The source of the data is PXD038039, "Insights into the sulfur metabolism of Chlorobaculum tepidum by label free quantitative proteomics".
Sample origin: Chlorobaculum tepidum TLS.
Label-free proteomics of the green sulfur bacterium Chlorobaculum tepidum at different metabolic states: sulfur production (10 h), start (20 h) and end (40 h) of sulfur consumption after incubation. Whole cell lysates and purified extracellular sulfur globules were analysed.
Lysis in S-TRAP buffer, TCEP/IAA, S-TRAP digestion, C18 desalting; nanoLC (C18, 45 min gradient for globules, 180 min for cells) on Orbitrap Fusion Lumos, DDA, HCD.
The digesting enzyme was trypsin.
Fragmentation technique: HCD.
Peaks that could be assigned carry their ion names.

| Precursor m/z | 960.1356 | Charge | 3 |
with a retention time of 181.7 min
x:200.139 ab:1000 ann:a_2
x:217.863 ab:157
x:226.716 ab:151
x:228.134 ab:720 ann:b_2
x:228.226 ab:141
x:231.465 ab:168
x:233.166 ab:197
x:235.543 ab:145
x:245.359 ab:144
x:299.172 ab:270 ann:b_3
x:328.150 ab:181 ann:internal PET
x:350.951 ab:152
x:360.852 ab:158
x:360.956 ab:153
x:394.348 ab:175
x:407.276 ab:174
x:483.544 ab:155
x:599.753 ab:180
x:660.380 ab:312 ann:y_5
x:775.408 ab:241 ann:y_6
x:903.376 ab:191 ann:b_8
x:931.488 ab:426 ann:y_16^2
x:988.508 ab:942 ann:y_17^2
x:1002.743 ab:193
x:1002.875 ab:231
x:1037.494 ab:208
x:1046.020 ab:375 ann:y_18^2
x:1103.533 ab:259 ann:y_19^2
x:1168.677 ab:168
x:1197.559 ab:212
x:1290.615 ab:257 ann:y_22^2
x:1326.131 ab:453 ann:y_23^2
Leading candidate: NIASTWDDNPETLLAYALDDVRETR
Probability: 90%
Mods: none
Calculated monoisotopic mass: 2877.3781 Da
Error: +2.4 ppm
Bond coverage: 8 of 24
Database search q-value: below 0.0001
Protein's organism: Chlorobaculum tepidum
Measured neutral mass: 2877.385 Da